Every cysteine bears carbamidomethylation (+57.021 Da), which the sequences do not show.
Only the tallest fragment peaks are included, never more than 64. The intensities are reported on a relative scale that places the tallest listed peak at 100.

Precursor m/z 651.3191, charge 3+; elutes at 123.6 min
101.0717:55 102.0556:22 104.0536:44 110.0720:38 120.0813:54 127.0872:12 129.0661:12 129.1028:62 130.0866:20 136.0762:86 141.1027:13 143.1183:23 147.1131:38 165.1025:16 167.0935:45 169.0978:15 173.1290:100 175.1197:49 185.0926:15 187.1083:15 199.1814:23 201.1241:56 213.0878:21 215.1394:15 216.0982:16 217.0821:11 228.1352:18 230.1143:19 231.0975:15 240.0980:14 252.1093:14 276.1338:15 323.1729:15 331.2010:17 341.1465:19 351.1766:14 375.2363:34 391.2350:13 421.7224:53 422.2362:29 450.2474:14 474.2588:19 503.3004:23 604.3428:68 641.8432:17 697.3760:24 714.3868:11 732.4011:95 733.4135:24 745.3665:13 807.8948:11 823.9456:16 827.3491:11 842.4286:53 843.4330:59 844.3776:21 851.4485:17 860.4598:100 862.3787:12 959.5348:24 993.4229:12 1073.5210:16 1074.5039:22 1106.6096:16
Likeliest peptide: SLTNSETEMVQQTQSLR
ID confidence: firm
Modified residues: none
Theoretical neutral mass: 1950.9317 Da
Precursor error: +1.9 ppm
Backbone bonds with an ion: 9 of 16
Protein match: Tripartite motif-containing protein 5 (TRIM5, Q9C035)
Position in protein: 213-229
Precursor neutral mass: 1950.935 Da
Order not shown by the fragments: S1-L2, T3-E8, S15-L16
Marked peaks:
101.0717 55 imm Q
102.0556 22 imm E
104.0536 44 imm M
110.0720 38 ?
120.0813 54 ?
127.0872 12 ?
129.0661 12 ?
129.1028 62 ?
130.0866 20 ?
136.0762 86 ?
141.1027 13 ?
143.1183 23 ?
147.1131 38 ?
165.1025 16 ?
167.0935 45 ?
169.0978 15 ?
173.1290 100 a2
175.1197 49 y1
185.0926 15 ?
187.1083 15 ?
199.1814 23 ?
201.1241 56 b2
213.0878 21 int ET-H2O
215.1394 15 int LT
216.0982 16 int TN
217.0821 11 int SE
228.1352 18 int VQ
230.1143 19 int QT
231.0975 15 int ET
240.0980 14 ?
252.1093 14 ?
276.1338 15 ?
323.1729 15 ?
331.2010 17 ?
341.1465 19 ?
351.1766 14 ?
375.2363 34 y3
391.2350 13 ?
421.7224 53 ?
422.2362 29 ?
450.2474 14 ?
474.2588 19 ?
503.3004 23 y4
604.3428 68 y5
641.8432 17 ?
697.3760 24 ?
714.3868 11 y6-H2O
732.4011 95 y6
733.4135 24 ?
745.3665 13 ?
807.8948 11 ?
823.9456 16 ?
827.3491 11 ?
842.4286 53 ?
843.4330 59 y7-NH3
844.3776 21 b8-H2O
851.4485 17 ?
860.4598 100 y7
862.3787 12 b8
959.5348 24 y8
993.4229 12 b9
1073.5210 16 ?
1074.5039 22 ?
1106.6096 16 ?

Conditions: Species: Homo sapiens. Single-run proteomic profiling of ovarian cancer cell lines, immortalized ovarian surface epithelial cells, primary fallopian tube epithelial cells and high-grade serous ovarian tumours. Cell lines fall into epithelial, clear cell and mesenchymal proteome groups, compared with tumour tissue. The sample: material: cell line; strain: IGROV1. Protease used: trypsin. Fragmentation = HCD.